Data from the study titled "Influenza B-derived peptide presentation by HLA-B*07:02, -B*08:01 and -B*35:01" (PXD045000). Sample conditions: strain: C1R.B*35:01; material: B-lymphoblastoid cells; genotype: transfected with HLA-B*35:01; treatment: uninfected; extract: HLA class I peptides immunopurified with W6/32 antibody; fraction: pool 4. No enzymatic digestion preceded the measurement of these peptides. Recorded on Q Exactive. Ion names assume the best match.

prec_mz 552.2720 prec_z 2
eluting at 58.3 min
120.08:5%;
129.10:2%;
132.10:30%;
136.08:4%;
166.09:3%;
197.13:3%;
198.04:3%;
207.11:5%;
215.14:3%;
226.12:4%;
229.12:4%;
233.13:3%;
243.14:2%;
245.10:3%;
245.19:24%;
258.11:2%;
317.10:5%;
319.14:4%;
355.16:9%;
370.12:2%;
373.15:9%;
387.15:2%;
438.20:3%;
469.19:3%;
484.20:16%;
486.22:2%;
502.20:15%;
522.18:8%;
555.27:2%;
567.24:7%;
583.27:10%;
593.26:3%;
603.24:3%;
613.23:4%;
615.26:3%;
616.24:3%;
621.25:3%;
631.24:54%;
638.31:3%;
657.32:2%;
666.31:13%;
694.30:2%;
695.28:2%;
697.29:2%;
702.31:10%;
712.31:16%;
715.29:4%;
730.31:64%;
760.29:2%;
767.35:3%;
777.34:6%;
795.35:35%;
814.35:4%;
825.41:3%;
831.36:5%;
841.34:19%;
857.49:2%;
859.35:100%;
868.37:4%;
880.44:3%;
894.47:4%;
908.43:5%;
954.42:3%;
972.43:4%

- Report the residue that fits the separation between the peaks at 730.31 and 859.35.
  Difference 129.04, in line with glutamate (E) (residue mass 129.04).

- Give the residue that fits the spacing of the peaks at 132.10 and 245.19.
  Difference 113.09, in line with leucine or isoleucine (L/I) (residue mass 113.08).

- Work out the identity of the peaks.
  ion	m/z
y1	132.10
internal EL-CO	215.14
internal PQ	226.12
internal EV	229.12
internal EL	243.14
b2	245.10
y2	245.19
internal QE	258.11
internal PQE	355.16
b3	373.15
internal QEE	387.15
b4-CH4SO	438.20
internal PQEE	484.20
internal QEEV	486.22
b4	502.20
b5-CH4SO	567.24
internal PQEEV	583.27
a5	603.24
b5-H2O	613.23
b5	631.24
b6-CH4SO	666.31
a6	702.31
b6	730.31
b7-CH4SO	795.35
a7	831.36
b7-H2O	841.34
b7	859.35
b8-H2O	954.42
b8	972.43

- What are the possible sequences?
  M[Oxidation]PQEEVELL
Confidence: 99%

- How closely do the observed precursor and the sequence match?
  A theoretical m/z of 552.2681 puts the error at +7.1 ppm.

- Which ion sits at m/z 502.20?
  m/z 502.20: b4, the first 4 residues (MPQE), charge 1+.

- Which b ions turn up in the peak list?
  b2, b3, b4, b5, b6, b7 and b8.